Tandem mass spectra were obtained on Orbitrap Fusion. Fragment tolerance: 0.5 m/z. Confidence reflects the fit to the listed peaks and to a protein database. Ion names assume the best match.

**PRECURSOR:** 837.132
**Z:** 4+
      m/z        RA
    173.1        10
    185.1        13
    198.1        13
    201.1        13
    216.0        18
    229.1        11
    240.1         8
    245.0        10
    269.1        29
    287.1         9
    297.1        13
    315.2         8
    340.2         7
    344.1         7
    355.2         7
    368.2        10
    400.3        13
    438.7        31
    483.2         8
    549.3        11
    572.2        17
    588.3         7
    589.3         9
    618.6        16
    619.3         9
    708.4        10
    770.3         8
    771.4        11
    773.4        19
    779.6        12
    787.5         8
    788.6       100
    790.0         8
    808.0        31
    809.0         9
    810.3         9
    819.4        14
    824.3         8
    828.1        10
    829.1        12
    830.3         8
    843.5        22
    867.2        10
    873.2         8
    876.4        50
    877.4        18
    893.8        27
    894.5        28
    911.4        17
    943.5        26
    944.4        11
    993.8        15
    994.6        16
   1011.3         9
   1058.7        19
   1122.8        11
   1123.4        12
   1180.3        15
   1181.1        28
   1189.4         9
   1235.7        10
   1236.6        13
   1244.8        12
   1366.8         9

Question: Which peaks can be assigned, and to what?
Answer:
185.1,y(1) +R(+10)
400.3,y(3) +QS
572.2,y(5) +GD
708.4,y(6) +K(+8)
355.2,y(6)++
876.4,y(8) +PA
438.7,y(8)++
808.0,y(15)++
843.5,y(16)++ +A
893.8,y(17)++ +T
943.5,y(18)++ +V
993.8,y(19)++ +T
1058.7,y(20)++ +E
1123.4,y(21)++ +E
787.5,y(22)+++ +D
1244.8,y(23)++ +Q
873.2,y(24)+++ +E
1366.8,y(25)++ +D
1011.3,y(28)+++ +ADL
216.0,b(3) +GGT
315.2,b(4) +V
198.1,b(3)-H2O
297.1,b(4)-H2O
368.2,b(5)-H2O
483.2,b(6)-H2O
779.6,y(7) or y(14)++
877.4,y(8) M+1

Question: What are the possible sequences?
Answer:
- GGTVADLDEQDEETVTAGGK(+8)EDEDPAK(+8)GDQSR(+10) (very high, 99%)

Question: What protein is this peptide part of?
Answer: SWI/SNF complex subunit SMARCC1 (SMARCC1, Q92922), residues 402 to 433.

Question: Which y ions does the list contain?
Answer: y1, y3, y5, y6, y8, y15, y16, y17, y18, y19, y20, y21, y22, y23, y24, y25 and y28.